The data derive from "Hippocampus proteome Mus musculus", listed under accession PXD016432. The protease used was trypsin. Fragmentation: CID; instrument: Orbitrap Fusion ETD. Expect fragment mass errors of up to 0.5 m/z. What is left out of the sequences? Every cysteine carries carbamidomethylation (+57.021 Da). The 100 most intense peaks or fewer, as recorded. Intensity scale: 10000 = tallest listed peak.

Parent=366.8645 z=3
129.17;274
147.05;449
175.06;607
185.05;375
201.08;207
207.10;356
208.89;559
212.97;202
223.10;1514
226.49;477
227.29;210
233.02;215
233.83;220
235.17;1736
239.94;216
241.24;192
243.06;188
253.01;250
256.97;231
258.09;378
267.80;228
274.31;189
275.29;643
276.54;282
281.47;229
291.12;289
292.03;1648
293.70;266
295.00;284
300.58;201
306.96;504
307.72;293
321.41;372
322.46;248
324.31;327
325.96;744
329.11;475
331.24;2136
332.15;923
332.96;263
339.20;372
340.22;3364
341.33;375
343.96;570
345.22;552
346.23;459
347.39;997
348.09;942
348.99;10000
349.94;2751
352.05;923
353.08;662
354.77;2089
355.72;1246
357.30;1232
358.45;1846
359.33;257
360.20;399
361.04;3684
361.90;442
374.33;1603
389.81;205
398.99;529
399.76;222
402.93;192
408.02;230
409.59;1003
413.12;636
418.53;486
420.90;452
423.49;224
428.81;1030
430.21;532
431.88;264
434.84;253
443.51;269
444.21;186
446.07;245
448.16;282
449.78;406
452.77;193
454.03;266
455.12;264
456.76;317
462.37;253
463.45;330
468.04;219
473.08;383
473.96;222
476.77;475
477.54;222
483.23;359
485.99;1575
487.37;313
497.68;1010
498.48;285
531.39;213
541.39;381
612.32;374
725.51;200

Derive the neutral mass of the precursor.
1097.572 Da. Working: subtract the proton mass 1.00728 from the m/z, then multiply by 3.

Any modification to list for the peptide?
None.

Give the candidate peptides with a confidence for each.
  KYSWMQKK	0.95

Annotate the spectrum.
b2 at 292.03, b5^2 at 348.99, y7^2 at 485.99